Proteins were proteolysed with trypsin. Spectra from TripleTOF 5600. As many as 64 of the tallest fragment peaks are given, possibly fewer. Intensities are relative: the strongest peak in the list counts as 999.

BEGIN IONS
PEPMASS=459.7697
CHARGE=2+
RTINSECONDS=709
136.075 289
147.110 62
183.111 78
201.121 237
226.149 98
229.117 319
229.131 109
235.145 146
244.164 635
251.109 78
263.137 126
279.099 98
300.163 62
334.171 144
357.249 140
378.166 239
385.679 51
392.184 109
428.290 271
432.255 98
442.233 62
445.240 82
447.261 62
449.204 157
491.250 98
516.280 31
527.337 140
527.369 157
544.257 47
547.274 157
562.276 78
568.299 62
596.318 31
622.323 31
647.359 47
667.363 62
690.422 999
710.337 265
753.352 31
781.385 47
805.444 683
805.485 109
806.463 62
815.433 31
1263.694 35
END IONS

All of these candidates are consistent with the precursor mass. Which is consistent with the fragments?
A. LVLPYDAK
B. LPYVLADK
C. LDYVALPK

The answer is LDYVALPK, option C.

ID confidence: 99%
Fragment annotation:
136.075 immonium Y
147.110 y1
201.121 a2
229.117 b2
235.145 internal YV-CO
244.164 y2
263.137 internal YV
279.099 internal DY
357.249 y3
378.166 internal DYV
392.184 b3
428.290 y4
447.261 internal YVAL
449.204 internal DYVA
491.250 b4
562.276 b5
690.422 y6
805.444 y7